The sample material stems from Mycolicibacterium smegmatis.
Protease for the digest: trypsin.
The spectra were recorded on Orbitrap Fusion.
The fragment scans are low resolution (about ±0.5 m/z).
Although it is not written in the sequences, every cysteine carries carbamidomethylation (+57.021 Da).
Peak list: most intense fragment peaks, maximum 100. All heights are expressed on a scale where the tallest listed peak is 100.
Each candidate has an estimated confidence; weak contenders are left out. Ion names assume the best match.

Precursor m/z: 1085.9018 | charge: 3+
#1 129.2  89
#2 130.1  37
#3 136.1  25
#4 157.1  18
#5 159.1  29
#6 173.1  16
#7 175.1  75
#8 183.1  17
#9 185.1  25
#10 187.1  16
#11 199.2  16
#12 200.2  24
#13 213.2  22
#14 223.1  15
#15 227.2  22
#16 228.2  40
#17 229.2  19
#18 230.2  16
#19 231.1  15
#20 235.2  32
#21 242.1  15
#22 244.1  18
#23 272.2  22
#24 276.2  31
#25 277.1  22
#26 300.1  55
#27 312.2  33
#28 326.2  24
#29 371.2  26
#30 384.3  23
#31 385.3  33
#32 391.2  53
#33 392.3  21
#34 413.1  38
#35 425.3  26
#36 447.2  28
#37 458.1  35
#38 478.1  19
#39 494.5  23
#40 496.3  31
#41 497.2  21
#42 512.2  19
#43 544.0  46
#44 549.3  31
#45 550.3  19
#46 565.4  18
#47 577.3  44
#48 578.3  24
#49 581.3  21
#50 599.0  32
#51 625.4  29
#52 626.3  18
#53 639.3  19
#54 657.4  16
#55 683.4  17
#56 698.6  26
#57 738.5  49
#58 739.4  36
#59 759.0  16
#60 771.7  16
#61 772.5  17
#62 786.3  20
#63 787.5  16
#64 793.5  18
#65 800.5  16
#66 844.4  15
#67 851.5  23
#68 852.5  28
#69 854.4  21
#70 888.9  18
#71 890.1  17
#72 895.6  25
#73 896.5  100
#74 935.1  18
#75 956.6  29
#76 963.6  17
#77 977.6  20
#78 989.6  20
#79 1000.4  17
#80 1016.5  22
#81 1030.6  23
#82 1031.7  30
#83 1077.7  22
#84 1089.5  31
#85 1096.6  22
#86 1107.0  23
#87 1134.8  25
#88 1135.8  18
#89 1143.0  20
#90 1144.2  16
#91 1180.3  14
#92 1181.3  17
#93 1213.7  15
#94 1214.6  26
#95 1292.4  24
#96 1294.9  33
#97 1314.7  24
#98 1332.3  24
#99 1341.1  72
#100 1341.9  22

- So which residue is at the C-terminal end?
  Arginine, R.

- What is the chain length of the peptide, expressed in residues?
  The peptide is 28 residues long.

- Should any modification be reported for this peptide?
  No.

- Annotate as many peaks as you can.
  175.1 -> y1; 312.2 -> y2; 425.3 -> y3; 213.2 -> y3^2; 496.3 -> y4; 625.4 -> y5; 738.5 -> y6; 851.5 -> y7; 1213.7 -> y10; 1314.7 -> y11; 771.7 -> y13^2; 276.2 -> b2; 391.2 -> b3; 577.3 -> b4; 989.6 -> b8; 1134.8 -> b20^2; 549.3 -> a4; 159.1 -> W immonium

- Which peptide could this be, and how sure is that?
  1) FKDWPSDLVGNNDLLNLTQPHIIEAIHR: 99%

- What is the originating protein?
  Methionine synthase (metH, A0QZX6), residues 55 to 82.

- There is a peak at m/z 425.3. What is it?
  Ion: y3. m/z: 425.3. Corresponds to the last 3 residues (IHR), charge 1+.

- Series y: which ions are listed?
  y1, y2, y3, y4, y5, y6, y7, y10, y11 and y13.